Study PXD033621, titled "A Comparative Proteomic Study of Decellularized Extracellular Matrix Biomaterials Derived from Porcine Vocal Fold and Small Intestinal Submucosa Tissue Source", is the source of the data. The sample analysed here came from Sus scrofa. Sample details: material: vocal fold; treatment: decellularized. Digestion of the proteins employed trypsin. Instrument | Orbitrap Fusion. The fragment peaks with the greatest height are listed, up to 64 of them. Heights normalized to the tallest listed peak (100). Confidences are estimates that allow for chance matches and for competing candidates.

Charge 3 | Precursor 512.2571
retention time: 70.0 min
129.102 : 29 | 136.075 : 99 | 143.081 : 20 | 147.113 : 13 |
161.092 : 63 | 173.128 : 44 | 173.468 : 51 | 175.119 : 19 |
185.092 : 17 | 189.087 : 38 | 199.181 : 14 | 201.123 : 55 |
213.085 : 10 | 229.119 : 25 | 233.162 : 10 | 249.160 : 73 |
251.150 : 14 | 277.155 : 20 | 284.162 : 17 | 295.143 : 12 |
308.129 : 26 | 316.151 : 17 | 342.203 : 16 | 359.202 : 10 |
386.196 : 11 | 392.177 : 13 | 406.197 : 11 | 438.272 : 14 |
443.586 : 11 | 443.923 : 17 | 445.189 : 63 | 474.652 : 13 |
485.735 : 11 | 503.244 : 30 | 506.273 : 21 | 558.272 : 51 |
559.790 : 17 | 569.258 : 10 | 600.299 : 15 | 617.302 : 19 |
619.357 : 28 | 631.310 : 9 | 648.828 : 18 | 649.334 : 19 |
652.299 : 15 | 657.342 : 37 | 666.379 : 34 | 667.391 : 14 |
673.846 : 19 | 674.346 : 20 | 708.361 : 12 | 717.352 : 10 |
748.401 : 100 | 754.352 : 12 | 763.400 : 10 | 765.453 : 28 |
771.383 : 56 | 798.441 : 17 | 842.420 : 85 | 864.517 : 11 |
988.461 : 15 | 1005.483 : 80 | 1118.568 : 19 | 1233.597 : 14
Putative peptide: TSLDLYANVIHC[Carboxymethyl]K
Assignment confidence: 0.99
Lower-ranked matches: -
Formula: C67H107N17O22S | Error: -0.2 ppm | Cleavages seen: 12 of 12
Peak annotations: 147.113 is y1 +K | 308.129 is y2 +C[Carboxymethyl] | 445.189 is y3 +H | 558.272 is y4 +I | 657.342 is y5 +V | 771.383 is y6 +N | 386.196 is y6^2 | 842.420 is y7 +A | 1005.483 is y8 +Y | 503.244 is y8^2 | 1118.568 is y9 +L | 559.790 is y9^2 | 1233.597 is y10 +D | 617.302 is y10^2 | 673.846 is y11^2 +L | 717.352 is y12^2 +S | 189.087 is b2 +TS | 129.102 is y1-18 | 754.352 is y6-17 | 988.461 is y8-17 | 708.361 is y12-18^2 | 284.162 is b3-18 | 161.092 is a2 | 173.128 is internal-SL-28 | 201.123 is internal-SL | 229.119 is internal-LD | 249.160 is internal-LY-28 | 251.150 is internal-IH | 277.155 is internal-LY | 316.151 is internal-SLD | 342.203 is internal-LDL | 136.075 is imm Y | 674.346 is y11^2 13C